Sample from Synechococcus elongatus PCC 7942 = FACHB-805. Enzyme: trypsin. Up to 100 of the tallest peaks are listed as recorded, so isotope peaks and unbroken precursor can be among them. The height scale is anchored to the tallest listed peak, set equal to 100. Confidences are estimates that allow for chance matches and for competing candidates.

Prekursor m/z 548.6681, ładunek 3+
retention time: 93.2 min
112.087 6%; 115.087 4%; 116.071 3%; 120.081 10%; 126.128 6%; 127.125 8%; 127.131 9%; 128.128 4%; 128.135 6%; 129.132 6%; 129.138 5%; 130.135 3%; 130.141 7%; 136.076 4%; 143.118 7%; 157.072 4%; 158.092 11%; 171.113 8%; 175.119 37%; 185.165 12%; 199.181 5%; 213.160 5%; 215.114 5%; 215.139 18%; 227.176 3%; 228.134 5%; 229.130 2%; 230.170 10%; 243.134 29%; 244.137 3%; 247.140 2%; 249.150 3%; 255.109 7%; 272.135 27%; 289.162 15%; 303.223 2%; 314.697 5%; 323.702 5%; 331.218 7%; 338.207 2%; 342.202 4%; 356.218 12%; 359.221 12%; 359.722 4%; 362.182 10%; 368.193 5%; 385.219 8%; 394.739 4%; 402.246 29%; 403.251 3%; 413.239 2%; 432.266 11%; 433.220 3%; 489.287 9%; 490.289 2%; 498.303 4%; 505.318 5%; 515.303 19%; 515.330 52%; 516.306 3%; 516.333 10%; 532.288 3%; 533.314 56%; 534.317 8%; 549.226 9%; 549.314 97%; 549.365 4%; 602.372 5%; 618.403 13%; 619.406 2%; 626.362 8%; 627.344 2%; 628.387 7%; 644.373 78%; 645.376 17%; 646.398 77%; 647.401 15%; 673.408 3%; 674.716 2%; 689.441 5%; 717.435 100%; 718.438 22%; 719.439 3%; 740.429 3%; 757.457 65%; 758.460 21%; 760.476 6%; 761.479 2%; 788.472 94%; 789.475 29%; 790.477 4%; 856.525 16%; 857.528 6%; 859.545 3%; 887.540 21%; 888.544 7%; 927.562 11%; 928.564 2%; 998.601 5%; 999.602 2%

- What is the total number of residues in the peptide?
  13 amino acid residues.

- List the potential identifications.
  [TMT6plex]-TTTLAAVIELINR - confident

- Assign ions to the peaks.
  112.087 -> imm(R-NH3), 126.128 -> reporter ion, 127.125 -> reporter ion, 127.131 -> reporter ion, 128.128 -> reporter ion, 128.135 -> reporter ion, 129.132 -> reporter ion, 129.138 -> reporter ion, 130.135 -> reporter ion, 130.141 -> reporter ion, 143.118 -> internal-AV-CO, 158.092 -> y1-NH3, 171.113 -> internal-AV, 175.119 -> y1, 185.165 -> internal-VI-CO, 199.181 -> internal-LI-CO, 213.160 -> internal-VI, 215.139 -> internal-TL, 227.176 -> internal-LI, 228.134 -> internal-IN, 230.170 -> intact tag, 243.134 -> internal-IE, 244.137 -> internal-IE 13C, 272.135 -> y2-NH3, 289.162 -> y2, 303.223 -> a1, 331.218 -> b1, 338.207 -> internal-IEL-H2O, 342.202 -> internal-VIE, 356.218 -> internal-IEL, 385.219 -> y3-NH3, 402.246 -> y3, 403.251 -> y3 13C, 413.239 -> internal-AVIE, 432.266 -> b2, 498.303 -> y4-NH3, 505.318 -> a3, 515.303 -> b3-H2O, 515.330 -> y4, 516.306 -> b3-H2O 13C, 516.333 -> y4 13C, 533.314 -> b3, 534.317 -> b3 13C, 618.403 -> a4, 619.406 -> a4 13C, 626.362 -> y5-H2O, 627.344 -> y5-NH3, 628.387 -> b4-H2O, 644.373 -> y5, 645.376 -> y5 13C, 646.398 -> b4, 647.401 -> b4 13C, 689.441 -> a5, 717.435 -> b5, 718.438 -> b5 13C, 719.439 -> b5 13C2, 740.429 -> y6-NH3, 757.457 -> y6, 758.460 -> y6 13C, 760.476 -> a6, 761.479 -> a6 13C, 788.472 -> b6, 789.475 -> b6 13C, 790.477 -> b6 13C2, 856.525 -> y7, 857.528 -> y7 13C, 859.545 -> a7, 887.540 -> b7, 888.544 -> b7 13C, 927.562 -> y8, 928.564 -> y8 13C, 998.601 -> y9, 999.602 -> y9 13C

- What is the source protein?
  Twitching motility protein (Synpcc7942_2070, Q31LG9), residues 139 to 151 (other genes whose proteins hold it: 1).

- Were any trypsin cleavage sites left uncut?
  Count: 0.

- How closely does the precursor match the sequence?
  Theoretical m/z = 548.6680, thus error = +0.2 ppm.